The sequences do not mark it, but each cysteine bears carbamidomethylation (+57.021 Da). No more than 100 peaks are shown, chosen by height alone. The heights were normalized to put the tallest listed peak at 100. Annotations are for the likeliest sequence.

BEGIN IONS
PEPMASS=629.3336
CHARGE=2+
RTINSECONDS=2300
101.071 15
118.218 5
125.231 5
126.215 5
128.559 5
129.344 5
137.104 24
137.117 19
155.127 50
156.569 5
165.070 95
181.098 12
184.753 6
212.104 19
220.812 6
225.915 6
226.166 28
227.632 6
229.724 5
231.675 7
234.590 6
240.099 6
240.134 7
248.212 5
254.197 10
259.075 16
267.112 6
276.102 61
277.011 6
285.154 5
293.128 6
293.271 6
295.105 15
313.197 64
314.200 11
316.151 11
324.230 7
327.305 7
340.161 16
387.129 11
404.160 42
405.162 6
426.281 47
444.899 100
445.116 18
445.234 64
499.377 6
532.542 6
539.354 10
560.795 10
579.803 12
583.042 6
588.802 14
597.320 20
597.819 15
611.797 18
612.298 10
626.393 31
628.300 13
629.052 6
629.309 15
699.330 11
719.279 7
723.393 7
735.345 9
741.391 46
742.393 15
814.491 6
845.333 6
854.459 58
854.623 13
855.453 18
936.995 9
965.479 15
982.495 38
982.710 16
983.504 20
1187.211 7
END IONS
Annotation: imm(Q) 101.07, y1-H2O 137.12, y1 155.13, b2-CH4SO 212.10, y2 226.17, b2-NH3 259.08, b2 276.10, y3 313.20, y3 isotope 314.20, int. LDS 316.15, b3-CH4SO 340.16, b3-NH3 387.13, b3 404.16, b3 isotope 405.16, y4 426.28, y6 626.39
Best candidate: M[Oxidation]QQLDSIISAK[Label:13C(6)15N(2)] (prob. 99%)
Mods: oxidation on M1 and a heavy SILAC label on K11
Molecular formula: C46[13C]6H92N12[15N]2O19S
Matched intensity: 33%
Backbone bonds with an ion: 7 of 10
Protein match: Inner membrane lipoprotein DcrB (dcrB, P0AEE1)
Residues: 129-139
Organism: Escherichia coli
Precursor neutral mass: 1256.653 Da

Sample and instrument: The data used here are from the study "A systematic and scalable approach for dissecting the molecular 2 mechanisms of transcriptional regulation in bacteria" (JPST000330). Organism: Escherichia coli. Cleaved with trypsin. MS/MS on LTQ Orbitrap Elite, fragmentation by HCD.